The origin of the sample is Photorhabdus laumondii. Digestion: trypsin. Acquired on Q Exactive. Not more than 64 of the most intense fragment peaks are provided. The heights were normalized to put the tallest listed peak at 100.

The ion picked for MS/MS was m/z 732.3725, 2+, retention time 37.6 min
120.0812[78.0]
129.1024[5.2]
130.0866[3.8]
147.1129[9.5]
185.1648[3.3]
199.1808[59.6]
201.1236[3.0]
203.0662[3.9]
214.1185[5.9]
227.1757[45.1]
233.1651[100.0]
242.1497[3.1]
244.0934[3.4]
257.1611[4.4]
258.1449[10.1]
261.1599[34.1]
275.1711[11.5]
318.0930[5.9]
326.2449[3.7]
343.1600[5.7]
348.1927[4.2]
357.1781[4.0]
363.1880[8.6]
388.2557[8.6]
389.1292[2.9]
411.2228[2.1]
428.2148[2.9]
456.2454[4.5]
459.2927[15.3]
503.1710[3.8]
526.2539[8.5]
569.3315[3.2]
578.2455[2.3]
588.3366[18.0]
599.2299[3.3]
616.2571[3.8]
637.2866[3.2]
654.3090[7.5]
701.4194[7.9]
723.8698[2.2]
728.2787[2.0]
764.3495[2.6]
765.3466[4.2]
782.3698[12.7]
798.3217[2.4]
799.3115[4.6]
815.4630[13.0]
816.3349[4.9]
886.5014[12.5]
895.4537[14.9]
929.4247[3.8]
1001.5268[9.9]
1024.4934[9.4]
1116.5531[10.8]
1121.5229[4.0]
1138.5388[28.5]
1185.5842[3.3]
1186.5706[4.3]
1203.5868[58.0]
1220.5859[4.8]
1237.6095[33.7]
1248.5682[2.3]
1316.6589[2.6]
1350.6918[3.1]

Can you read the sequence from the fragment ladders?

Neutral mass 1462.730 Da (precursor m/z 732.3725, 2+).

y series, C-terminal end first, starting from the mass of water plus a proton (19.018):
y1 147.1129: +128.0951 = K
y2 275.1711: +128.0582 = Q
y3 388.2557: +113.0846 = L/I
y4 459.2927: +71.0370 = A
y5 588.3366: +129.0439 = E
y6 701.4194: +113.0828 = L/I
y7 815.4630: +114.0436 = N
y8 886.5014: +71.0384 = A
y9 1001.5268: +115.0254 = D
y10 1116.5531: +115.0263 = D
y11 1203.5868: +87.0337 = S
y12 1316.6589: +113.0721 = L/I
Final y -> MH+: 147.08 = F

b ladder as read from the N-terminus, with a proton (1.007) as the base:
b2 261.1599: +260.1526 = a gap consistent with F + L/I
b3 348.1927: +87.0328 = S
b5 578.2455: +230.0528 = perhaps D + D

The peptide that matches is FLSDDANIEAIQK, with a calculated mass of 1462.730 Da. The masses do not tell L from I, so that choice is not read from the ladders.

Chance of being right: 99%
Peaks accounted for:
233.17 a2+
120.08 F immonium
1203.59 y11+
261.16 b2+
588.34 y5+
459.29 y4+
815.46 y7+
886.50 y8+
275.17 y2+
1116.55 y10+
258.14 y2-NH3+
1001.53 y9+
147.11 y1+
388.26 y3+
701.42 y6+
318.09 internal SDD
129.10 y1-H2O+
257.16 y2-H2O+
1186.57 y11-H2O+ iso1
348.19 b3+
357.18 internal NIE
203.07 internal SD
130.09 y1-NH3+
1185.58 y11-H2O+
242.15 internal IQ
201.12 internal LS
389.13 internal SDDA
428.21 internal ANIE
1316.66 y12+
578.25 b5+
Looks chimeric with: IIVNELQQYSEK [z=2] - b2+ 227.18, b3+ 326.24, y3+ 363.19, y4+ 526.25, b5+ 569.33, y5+ 654.31, y6+ 782.37, y7+ 895.45, y8+ 1024.49, y9+ 1138.54, y10+ 1237.61, y11+ 1350.69